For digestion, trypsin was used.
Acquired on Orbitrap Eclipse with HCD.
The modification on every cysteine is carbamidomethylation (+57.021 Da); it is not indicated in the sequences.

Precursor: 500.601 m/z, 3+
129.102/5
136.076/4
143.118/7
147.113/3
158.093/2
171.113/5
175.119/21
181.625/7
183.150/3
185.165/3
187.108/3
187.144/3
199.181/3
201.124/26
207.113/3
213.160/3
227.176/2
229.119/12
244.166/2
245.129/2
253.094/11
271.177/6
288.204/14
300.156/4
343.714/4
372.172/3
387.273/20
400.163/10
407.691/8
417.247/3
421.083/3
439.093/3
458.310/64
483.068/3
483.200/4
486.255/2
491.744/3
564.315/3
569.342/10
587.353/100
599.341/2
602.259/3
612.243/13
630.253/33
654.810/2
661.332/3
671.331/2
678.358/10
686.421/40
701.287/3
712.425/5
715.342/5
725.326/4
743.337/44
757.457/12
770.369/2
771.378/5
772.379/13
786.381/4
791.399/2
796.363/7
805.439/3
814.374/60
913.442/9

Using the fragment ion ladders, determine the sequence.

Neutral precursor mass: 1498.781 Da, from m/z 500.601 at charge 3+.

Reading the y ions from the C-terminus, with water plus a proton (19.018) as the start:
y1 175.119: +156.101 = R
y2 288.204: +113.085 = L/I
y3 387.273: +99.069 = V
y4 458.310: +71.037 = A
y5 587.353: +129.043 = E
y6 686.421: +99.068 = V
y7 757.457: +71.036 = A
What is left from the last y ion to MH+: 742.33 = a gap, not read here

The b ions, taken from the N-terminus, build up from a proton (1.007):
b2 253.094: +252.087 = possibly D + H (order not shown)
b3 400.163: +147.069 = F
b5 630.253: +230.090 = possibly E + T, or M + V (order not shown)
b6 743.337: +113.084 = L/I
b7 814.374: +71.037 = A
b8 913.442: +99.068 = V

Together the steps give [gap 252.087]F[gap 230.090]LAVEAVLR, with each open stretch written as its mass. Mass does not tell L from I, so L stands for either.

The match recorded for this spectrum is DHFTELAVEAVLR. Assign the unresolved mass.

252.087 = DH (calculated 252.086)
230.090 = TE (calculated 230.090)
Whole peptide: calculated 1498.778 Da, measured 1498.781.

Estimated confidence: 0.99
Fragment matches: 175.119: y1, 288.204: y2, 387.273: y3, 458.310: y4, 587.353: y5, 686.421: y6, 343.714: y6 2+, 757.457: y7, 253.094: b2, 400.163: b3, 630.253: b5, 743.337: b6, 372.172: b6 2+, 814.374: b7, 407.691: b7 2+, 913.442: b8, 158.093: y1-NH3, 271.177: y2-NH3, 569.342: y5-H2O, 483.200: b4-H2O, 612.243: b5-H2O, 725.326: b6-H2O, 796.363: b7-H2O, 602.259: a5, 715.342: a6, 786.381: a7, 143.118: AV-CO internal, 171.113: AV internal, 185.165: VL-CO internal, 201.124: VE-CO internal, 213.160: VL internal, 229.119: VE internal, 300.156: AVE internal